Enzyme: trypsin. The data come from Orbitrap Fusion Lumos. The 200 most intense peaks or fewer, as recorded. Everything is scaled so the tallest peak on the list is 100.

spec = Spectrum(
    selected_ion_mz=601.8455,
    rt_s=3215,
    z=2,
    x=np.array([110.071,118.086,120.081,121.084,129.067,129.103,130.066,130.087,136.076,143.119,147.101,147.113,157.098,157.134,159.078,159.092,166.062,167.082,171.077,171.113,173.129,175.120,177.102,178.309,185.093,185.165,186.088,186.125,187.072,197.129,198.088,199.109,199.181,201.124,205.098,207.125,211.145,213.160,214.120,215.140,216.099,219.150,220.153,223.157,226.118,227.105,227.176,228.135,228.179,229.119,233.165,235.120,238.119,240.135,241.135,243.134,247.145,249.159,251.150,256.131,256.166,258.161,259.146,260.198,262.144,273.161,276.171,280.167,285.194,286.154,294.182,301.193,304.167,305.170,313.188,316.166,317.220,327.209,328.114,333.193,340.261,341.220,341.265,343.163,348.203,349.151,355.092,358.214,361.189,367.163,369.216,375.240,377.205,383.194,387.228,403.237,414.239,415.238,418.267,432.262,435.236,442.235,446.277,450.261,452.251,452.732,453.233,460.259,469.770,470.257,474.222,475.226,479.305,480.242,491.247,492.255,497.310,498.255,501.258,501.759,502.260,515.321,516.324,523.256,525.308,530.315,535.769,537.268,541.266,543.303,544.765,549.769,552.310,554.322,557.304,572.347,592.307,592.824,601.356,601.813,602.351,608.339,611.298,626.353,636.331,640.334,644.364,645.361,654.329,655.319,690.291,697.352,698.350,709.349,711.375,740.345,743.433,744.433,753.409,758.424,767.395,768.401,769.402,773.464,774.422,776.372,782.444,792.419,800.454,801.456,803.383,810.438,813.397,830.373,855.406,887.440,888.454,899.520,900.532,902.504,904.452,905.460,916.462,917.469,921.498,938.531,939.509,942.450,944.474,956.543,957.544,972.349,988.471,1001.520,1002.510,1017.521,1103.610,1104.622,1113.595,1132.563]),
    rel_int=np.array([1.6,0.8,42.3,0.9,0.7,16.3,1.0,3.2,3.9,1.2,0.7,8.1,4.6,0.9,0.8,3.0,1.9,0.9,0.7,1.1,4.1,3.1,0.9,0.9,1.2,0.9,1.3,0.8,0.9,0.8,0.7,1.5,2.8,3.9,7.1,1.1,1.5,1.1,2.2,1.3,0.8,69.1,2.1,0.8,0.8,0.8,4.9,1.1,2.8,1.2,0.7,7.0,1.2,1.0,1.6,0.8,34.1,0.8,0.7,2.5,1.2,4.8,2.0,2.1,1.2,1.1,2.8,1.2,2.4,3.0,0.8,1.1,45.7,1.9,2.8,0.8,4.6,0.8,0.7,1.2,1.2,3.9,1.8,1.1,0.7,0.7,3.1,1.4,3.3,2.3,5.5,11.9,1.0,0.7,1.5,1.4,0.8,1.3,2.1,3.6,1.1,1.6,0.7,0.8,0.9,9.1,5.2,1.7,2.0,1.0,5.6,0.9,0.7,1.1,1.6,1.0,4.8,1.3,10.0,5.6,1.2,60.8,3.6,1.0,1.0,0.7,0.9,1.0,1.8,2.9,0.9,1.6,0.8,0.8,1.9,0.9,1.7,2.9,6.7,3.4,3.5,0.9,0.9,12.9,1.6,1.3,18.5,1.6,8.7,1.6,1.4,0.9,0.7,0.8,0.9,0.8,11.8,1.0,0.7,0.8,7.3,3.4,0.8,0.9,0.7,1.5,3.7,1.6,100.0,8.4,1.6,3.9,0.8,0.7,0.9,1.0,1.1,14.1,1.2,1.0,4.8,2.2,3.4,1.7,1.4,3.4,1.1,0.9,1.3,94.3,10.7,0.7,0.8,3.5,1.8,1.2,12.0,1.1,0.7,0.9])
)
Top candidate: VFGVGVEPTGLK (confidence 0.99)
Modified residues: none; Chemical formula: C56H91N13O16; Theoretical neutral mass: 1201.6707 Da; Precursor error: +4.8 ppm; Intensity explained: 72%; Cleavages seen: 11 of 11; Stretches of unproven order: none
Fragment assignments: 800.454 is y8, 956.543 is y10, 219.150 is a2, 515.321 is y5, 304.167 is b3, 120.081 is imm. F, 247.145 is b2, 644.364 is y6, 129.103 is y1-H2O, 899.520 is y9, 626.353 is y6-H2O, 1103.610 is y11, 375.240 is a4, 743.433 is y7, 957.544 is y10 isotope, 801.456 is y8 isotope, 147.113 is y1, 205.098 is internal FG, 369.216 is internal PTGL, 497.310 is y5-H2O, 157.098 is internal GV, 317.220 is y3, 201.124 is internal VE-CO, 782.444 is y8-H2O, 432.262 is a5, 516.324 is y5 isotope, 938.531 is y10-H2O, 361.189 is internal FGVG, 130.087 is y1-NH3, 286.154 is b3-H2O, 543.303 is y11-H2O 2+, 276.171 is a3, 313.188 is internal GVGV, 256.131 is internal PTG, 214.120 is internal GVG, 418.267 is y4, 220.153 is a2 isotope, 260.198 is y2, 469.770 is y10-H2O 2+, 305.170 is b3 isotope, 460.259 is b5, 645.361 is y6 isotope, 199.109 is internal PT, 403.237 is b4, 900.532 is y9 isotope, 143.119 is internal GL-CO, 256.166 is internal VGV, 229.119 is internal VE, 238.119 is internal PTG-H2O, 171.113 is internal GL, 1104.622 is y11 isotope, 744.433 is y7 isotope, 177.102 is internal FG-CO, 121.084 is imm. F isotope, 159.078 is internal TG, 450.261 is y9 2+, 227.105 is internal EP, 552.310 is y11 2+, 383.194 is internal GVEP